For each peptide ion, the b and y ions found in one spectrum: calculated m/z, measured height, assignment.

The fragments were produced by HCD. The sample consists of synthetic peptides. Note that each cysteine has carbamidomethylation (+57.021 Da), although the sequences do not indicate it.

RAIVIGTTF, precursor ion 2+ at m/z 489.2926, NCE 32
166.086=100 = y1; 220.653=1 = b4^2; 228.146=1 = b2; 267.134=72 = y2; 277.195=5 = b5^2
305.705=5 = b6^2; 341.230=11 = b3; 356.229=2 = b7^2; 368.182=1 = y3; 425.203=1 = y4
440.298=73 = b4; 538.287=2 = y5; 553.382=70 = b5; 610.404=70 = b6; 711.451=57 = b7
812.499=38 = b8

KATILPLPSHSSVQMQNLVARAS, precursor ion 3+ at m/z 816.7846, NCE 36
200.139=47 = b2; 301.187=22 = b3; 312.708=3 = b6^2; 333.188=17 = y3; 369.250=8 = b7^2
404.225=48 = y4; 414.271=45 = b4; 503.294=39 = y5; 527.355=51 = b5; 529.821=7 = b10^2
573.338=13 = b11^2; 616.378=18 = y6; 616.854=5 = b12^2; 624.408=7 = b6; 666.388=6 = b13^2
730.417=50 = b14^2; 730.421=50 = y7; 737.492=22 = b7; 764.388=38 = y14^2; 795.937=3 = b15^2
807.904=11 = y15^2; 856.431=100 = y16^2; 858.479=36 = y8; 912.973=13 = y17^2; 921.577=9 = b9
961.499=41 = y18^2; 989.520=51 = y9; 1018.041=15 = y19^2; 1117.578=58 = y10; 1125.107=3 = y21^2
1160.626=3 = y22^2; 1216.647=19 = y11; 1303.679=27 = y12; 1390.711=32 = y13

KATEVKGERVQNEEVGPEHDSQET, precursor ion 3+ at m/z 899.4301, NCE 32
120.066=29 = y1; 200.139=54 = b2; 249.108=15 = y2; 301.187=20 = b3; 377.167=13 = y3
430.230=27 = b4; 464.199=8 = y4; 500.283=14 = b9^2; 529.298=58 = b5; 549.817=6 = b10^2
579.226=12 = y5; 613.846=22 = b11^2; 657.393=31 = b6; 670.868=16 = b12^2; 716.285=73 = y6
735.389=42 = b13^2; 799.910=100 = b14^2; 849.444=90 = b15^2; 877.955=61 = b16^2; 942.380=30 = y8
991.003=87 = b18^2; 999.401=60 = y9; 1020.449=64 = y18^2; 1059.532=29 = b19^2; 1084.496=42 = y19^2
1098.470=24 = y10; 1117.046=53 = b20^2; 1134.030=25 = y20^2; 1160.562=24 = b21^2; 1249.076=28 = y22^2
1284.594=12 = y23^2

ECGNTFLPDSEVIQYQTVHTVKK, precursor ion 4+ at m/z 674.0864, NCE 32
147.113=10 = y1; 275.208=16 = y2; 290.081=5 = b2; 306.695=2 = y5^2; 374.276=6 = y3
406.753=2 = y7^2; 461.145=5 = b4; 470.782=2 = y8^2; 475.324=15 = y4; 552.314=6 = y9^2
562.193=49 = b5; 612.383=24 = y5; 616.343=11 = y10^2; 624.667=57 = y16^3; 662.362=4 = y17^3
672.885=20 = y11^2; 709.261=40 = b6; 711.451=8 = y6; 722.420=14 = y12^2; 786.941=6 = y13^2
812.499=16 = y7; 822.345=7 = b7; 830.457=30 = y14^2; 887.970=23 = y15^2; 936.497=100 = y16^2
940.557=16 = y8; 993.039=5 = y17^2; 1103.621=26 = y9; 1231.679=21 = y10; 1344.763=15 = y11
1443.832=4 = y12

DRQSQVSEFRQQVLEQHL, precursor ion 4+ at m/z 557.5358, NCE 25
132.102=6 = y1; 244.117=1 = b4^2; 269.161=6 = y2; 308.146=16 = b5^2; 320.177=3 = y5^2
357.680=12 = b6^2; 397.219=3 = y3; 400.194=4 = b3; 401.196=9 = b7^2; 465.717=3 = b8^2
487.226=6 = b4; 497.243=2 = b12^3; 505.263=7 = y12^3; 526.262=9 = y4; 530.266=4 = b13^3
538.286=3 = y13^3; 567.960=1 = b14^3; 575.820=4 = y9^2; 615.284=48 = b5; 617.302=2 = b10^2
639.346=23 = y5; 649.354=25 = y10^2; 681.331=4 = b11^2; 713.875=29 = y11^2; 738.414=4 = y6
745.361=17 = b12^2; 757.392=100 = y12^2; 794.895=6 = b13^2; 801.385=2 = b7; 806.926=24 = y13^2

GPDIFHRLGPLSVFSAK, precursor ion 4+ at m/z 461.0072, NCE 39
147.113=68 = y1; 155.081=22 = b2; 218.150=49 = y2; 226.629=7 = y4^2; 270.108=77 = b3
305.182=81 = y3; 312.840=10 = b8^3; 331.847=9 = b9^3; 364.198=3 = b10^3; 383.193=11 = b4
412.214=16 = b7^2; 452.250=100 = y4; 453.258=20 = y9^2; 468.756=30 = b8^2; 497.267=62 = b9^2
545.793=16 = b10^2; 551.319=18 = y5; 602.335=17 = b11^2; 638.351=22 = y6; 645.851=9 = b12^2
656.380=3 = y12^2; 667.320=4 = b6; 729.914=3 = y13^2; 823.421=12 = b7; 936.505=7 = b8
993.526=18 = b9

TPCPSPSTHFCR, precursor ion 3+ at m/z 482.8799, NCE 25
175.119=5 = y1; 199.108=8 = b2; 310.142=8 = y4^2; 335.150=4 = y2; 359.138=6 = b3
360.666=1 = y5^2; 452.708=36 = y7^2; 483.211=99 = b9^2; 496.224=17 = y8^2; 544.751=100 = y9^2
619.277=8 = y4; 624.766=53 = y10^2; 673.292=7 = y11^2; 720.325=2 = y5; 727.308=1 = b7
807.357=3 = y6; 828.356=3 = b8; 904.409=13 = y7; 991.441=3 = y8; 1088.494=3 = y9